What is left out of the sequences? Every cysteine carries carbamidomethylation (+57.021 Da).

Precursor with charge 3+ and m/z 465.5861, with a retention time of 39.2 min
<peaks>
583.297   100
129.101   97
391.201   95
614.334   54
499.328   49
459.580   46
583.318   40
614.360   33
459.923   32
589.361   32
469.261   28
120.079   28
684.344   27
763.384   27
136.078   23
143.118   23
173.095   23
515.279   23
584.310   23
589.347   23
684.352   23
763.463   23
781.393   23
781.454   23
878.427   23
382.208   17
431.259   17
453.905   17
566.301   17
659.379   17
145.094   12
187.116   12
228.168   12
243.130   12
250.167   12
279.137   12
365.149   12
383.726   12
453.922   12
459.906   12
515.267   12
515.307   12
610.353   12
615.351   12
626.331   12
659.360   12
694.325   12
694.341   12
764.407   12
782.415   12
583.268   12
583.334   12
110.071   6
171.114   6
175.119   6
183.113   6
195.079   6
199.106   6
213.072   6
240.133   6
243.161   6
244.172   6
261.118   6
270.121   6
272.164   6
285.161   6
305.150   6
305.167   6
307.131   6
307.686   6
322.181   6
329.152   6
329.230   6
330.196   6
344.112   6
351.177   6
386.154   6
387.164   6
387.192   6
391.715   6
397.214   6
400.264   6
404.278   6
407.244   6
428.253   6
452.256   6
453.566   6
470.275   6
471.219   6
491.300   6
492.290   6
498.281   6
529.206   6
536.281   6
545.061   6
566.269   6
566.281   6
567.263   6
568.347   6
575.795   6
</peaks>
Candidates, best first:
1. VKTAVDPTNFFR	0.99
Molecular formula: C64H99N17O18 | Cleavages seen: 10 of 11 | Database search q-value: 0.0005 | Neutral mass: 1393.736 Da | Order taken from the database: V1-K2
Fragment annotation: 175.119 (y1) | 322.181 (y2) | 469.261 (y3) | 583.297 (y4) | 684.344 (y5) | 781.393 (y6) | 391.201 (y6²⁺) | 584.310 (y10²⁺) | 228.168 (b2) | 329.230 (b3) | 400.264 (b4) | 499.328 (b5) | 250.167 (b5²⁺) | 614.360 (b6) | 307.686 (b6²⁺) | 305.167 (y2-NH3) | 566.269 (y4-NH3) | 763.384 (y6-H2O) | 764.407 (y6-NH3) | 382.208 (y6-H2O²⁺) | 878.427 (y7-H2O) | 575.795 (y10-NH3²⁺) | 459.580 (p-H2O³⁺) | 459.906 (p-NH3³⁺) | 272.164 (internal-TAV) | 387.192 (internal-TAVD) | 120.079 (imm F)

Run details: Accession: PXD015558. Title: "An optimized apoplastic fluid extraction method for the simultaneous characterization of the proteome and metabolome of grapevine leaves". The sample originates from Vitis vinifera. Sample details: material: leaf apoplastic fluid; extract: apoplastic proteins, methanol/ammonium acetate precipitated, in-gel trypsin digest. Cleavage enzyme: trypsin. Spectra were acquired on TripleTOF 6600.